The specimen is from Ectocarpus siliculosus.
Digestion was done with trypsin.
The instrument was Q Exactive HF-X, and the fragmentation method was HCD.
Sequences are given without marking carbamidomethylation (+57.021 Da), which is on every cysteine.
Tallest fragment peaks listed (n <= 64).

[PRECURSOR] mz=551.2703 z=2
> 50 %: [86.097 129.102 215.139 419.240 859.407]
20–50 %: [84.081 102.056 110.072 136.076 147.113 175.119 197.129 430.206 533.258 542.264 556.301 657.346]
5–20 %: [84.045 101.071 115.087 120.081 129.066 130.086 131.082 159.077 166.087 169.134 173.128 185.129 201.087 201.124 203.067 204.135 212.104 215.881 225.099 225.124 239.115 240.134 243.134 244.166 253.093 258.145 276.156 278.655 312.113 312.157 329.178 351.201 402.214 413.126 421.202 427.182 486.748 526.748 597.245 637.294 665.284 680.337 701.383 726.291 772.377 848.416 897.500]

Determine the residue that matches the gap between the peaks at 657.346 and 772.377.
Here the gap is 115.031, a match for aspartate (D) with its residue mass of 115.027.

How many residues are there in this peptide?
The peptide has 9 residues.

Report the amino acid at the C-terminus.
Arginine, R.

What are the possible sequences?
ELSDTHPFR [firm]

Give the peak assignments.
84.05 is immonium E-H2O, 86.10 is immonium L/I, 102.06 is a1, 110.07 is immonium H, 120.08 is immonium F, 173.13 is internal LS-CO, 175.12 is y1, 201.12 is internal LS, 203.07 is internal SD, 215.14 is a2, 225.12 is b2-H2O, 239.12 is internal TH, 243.13 is b2, 278.66 is y4(2+), 312.16 is b3-H2O, 329.18 is y5(2+), 402.21 is y3-NH3, 419.24 is y3, 421.20 is y7-H2O(2+), 427.18 is b4-H2O, 430.21 is y7(2+), 486.75 is y8(2+), 542.26 is prec-H2O(2+), 556.30 is y4, 657.35 is y5, 665.28 is b6-H2O, 772.38 is y6, 859.41 is y7